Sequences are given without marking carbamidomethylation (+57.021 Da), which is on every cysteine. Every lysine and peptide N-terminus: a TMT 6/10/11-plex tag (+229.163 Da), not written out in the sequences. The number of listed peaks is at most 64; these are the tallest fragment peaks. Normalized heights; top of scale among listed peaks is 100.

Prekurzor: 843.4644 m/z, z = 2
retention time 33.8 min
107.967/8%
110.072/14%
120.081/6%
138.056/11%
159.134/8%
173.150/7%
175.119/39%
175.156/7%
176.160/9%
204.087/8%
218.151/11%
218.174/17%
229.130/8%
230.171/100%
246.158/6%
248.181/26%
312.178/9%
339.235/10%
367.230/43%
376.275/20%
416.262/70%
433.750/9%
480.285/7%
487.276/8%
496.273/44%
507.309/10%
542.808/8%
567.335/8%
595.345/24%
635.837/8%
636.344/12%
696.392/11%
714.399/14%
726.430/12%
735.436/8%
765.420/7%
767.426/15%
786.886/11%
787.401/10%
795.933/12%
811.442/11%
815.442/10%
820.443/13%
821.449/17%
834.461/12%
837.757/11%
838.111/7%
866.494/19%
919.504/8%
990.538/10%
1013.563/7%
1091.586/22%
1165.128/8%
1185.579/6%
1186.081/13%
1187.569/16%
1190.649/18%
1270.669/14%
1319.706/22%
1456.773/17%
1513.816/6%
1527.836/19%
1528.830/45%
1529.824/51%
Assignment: HEVTAVFAADAVAR (prob. 0.99)
Mods: only the fixed ones
Formula: C72[13C]4H121N20[15N]O22
Explained intensity: 53%
Bond coverage: 11 of 13
Source protein: 2-hydroxyacyl-CoA lyase 2 (Ilvbl, A6K931)
Residues: 137-150
Organism: Rattus norvegicus
Residues whose order the peaks leave open: A9-D10, A11-V12
Ions assigned:
107.967/8% [?]
110.072/14% [Imm-H]
120.081/6% [Imm-F]
138.056/11% [?]
159.134/8% [?]
173.150/7% [?]
175.119/39% [y_1]
175.156/7% [?]
176.160/9% [?]
204.087/8% [?]
218.151/11% [?]
218.174/17% [?]
229.130/8% [y_2-17]
230.171/100% [tag ion]
246.158/6% [y_2]
248.181/26% [?]
312.178/9% [?]
339.235/10% [a_1]
367.230/43% [b_1]
376.275/20% [?]
416.262/70% [y_4]
433.750/9% [?]
480.285/7% [?]
487.276/8% [?]
496.273/44% [b_2]
507.309/10% [?]
542.808/8% [b_8^2+]
567.335/8% [?]
595.345/24% [b_3]
635.837/8% [b_10^2+]
636.344/12% [b_10^2+ iso1]
696.392/11% [b_4]
714.399/14% [?]
726.430/12% [?]
735.436/8% [?]
765.420/7% [?]
767.426/15% [b_5]
786.886/11% [?]
787.401/10% [?]
795.933/12% [?]
811.442/11% [?]
815.442/10% [?]
820.443/13% [y_8]
821.449/17% [?]
834.461/12% [precursor-18^2+]
837.757/11% [?]
838.111/7% [?]
866.494/19% [b_6]
919.504/8% [y_9]
990.538/10% [y_10]
1013.563/7% [b_7]
1091.586/22% [y_11]
1165.128/8% [?]
1185.579/6% [?]
1186.081/13% [?]
1187.569/16% [?]
1190.649/18% [y_12]
1270.669/14% [b_10]
1319.706/22% [y_13]
1456.773/17% [?]
1513.816/6% [?]
1527.836/19% [?]
1528.830/45% [?]
1529.824/51% [?]

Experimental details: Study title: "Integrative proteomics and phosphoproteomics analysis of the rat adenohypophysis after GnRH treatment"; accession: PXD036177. Material from Rattus norvegicus was analysed. Enzyme used for proteolysis: trypsin. Spectra from Q Exactive HF, fragmentation method HCD.